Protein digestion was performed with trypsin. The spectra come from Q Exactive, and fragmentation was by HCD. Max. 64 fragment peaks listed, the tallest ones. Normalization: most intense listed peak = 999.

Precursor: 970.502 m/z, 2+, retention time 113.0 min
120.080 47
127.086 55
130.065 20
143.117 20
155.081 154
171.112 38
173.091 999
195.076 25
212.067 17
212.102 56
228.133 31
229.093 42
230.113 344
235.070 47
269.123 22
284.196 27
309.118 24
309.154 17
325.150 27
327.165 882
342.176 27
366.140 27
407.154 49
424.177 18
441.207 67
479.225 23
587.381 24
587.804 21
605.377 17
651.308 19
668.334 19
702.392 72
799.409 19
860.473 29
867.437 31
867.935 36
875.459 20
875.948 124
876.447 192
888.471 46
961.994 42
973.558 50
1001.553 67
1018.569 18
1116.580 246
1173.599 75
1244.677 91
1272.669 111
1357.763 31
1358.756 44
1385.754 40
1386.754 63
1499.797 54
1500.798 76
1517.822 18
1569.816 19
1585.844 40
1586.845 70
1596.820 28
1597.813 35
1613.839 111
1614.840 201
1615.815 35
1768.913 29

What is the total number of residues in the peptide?
It has 18 residues.

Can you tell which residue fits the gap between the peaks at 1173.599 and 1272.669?
The interval measures 99.070 and matches valine (V), residue mass 99.068.

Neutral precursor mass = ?
Taking the proton mass 1.00728 off the m/z and then multiplying by 2 gives 1938.989 Da.

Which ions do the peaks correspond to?
173.091 y2; 230.113 y3; 327.165 y4; 441.207 y5; 668.334 y7; 171.112 b2; 284.196 b3; 702.392 b6; 888.471 b7; 1001.553 b8; 1116.580 b9; 1173.599 b10; 1272.669 b11; 1385.754 b12; 1499.797 b13; 1613.839 b14; 155.081 y2-18; 212.102 y3-18; 309.154 y4-18; 424.177 y5-17; 651.308 y7-17; 876.447 y16-18(2+); 1596.820 b14-17; 875.459 b16-18(2+); 875.948 b16-17(2+); 143.117 a2; 860.473 a7; 973.558 a8; 1244.677 a11; 1357.763 a12; 1585.844 a14; 961.994 p-17(2+); 228.133 int(LN); 229.093 int(NN); 269.123 int(NPG); 342.176 int(LNN); 120.080 immonium F; 1358.756 a12 M+1; 1386.754 b12 M+1; 1500.798 b13 M+1; 1586.845 a14 M+1; 1597.813 b14-17 M+1; 1614.840 b14 M+1

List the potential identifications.
1) VALFRDWIDGVLNNPGPG, probability 99%

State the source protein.
Azurocidin (AZU1, P20160, Homo sapiens), residues 232 to 249.